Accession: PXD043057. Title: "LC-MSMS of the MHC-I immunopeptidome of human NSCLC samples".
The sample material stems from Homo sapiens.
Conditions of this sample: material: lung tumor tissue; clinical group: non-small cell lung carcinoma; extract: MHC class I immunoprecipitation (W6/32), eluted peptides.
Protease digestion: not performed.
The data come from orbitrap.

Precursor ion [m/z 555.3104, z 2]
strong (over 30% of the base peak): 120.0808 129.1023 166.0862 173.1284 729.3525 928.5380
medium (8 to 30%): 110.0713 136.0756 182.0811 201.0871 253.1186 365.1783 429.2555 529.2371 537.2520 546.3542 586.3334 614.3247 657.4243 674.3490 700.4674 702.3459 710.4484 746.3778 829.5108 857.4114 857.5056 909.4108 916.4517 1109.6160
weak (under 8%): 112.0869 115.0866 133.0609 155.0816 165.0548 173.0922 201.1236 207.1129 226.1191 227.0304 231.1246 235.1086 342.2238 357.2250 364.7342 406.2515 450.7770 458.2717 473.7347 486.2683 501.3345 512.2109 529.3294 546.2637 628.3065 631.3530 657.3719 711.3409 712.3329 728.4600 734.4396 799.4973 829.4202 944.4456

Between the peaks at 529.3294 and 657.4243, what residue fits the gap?
The observed gap, 128.0949, agrees with the residue mass of lysine (K), 128.0950.

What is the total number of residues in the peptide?
A total of 9 residues.

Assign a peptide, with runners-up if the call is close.
RMKLKAEAY
Probability correct: 0.99
Lower-ranked matches: none close

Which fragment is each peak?
b(8) at 928.54, b(6)-H2O at 710.45, y(1) at 182.08, y(2) at 253.12, b(5) at 657.42, Imm-Y at 136.08, a(7) at 829.51, b(7)++ at 429.26, precursor at 1109.62, b(7) at 857.51, a(6) at 700.47, b(6) at 728.46, Imm-R-NH3 at 112.09, a(4) at 501.33, y(2)-H2O at 235.11, b(4) at 529.33, b(6)++ at 364.73

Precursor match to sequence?
theoretical_mz=555.3104; error=0.0 ppm.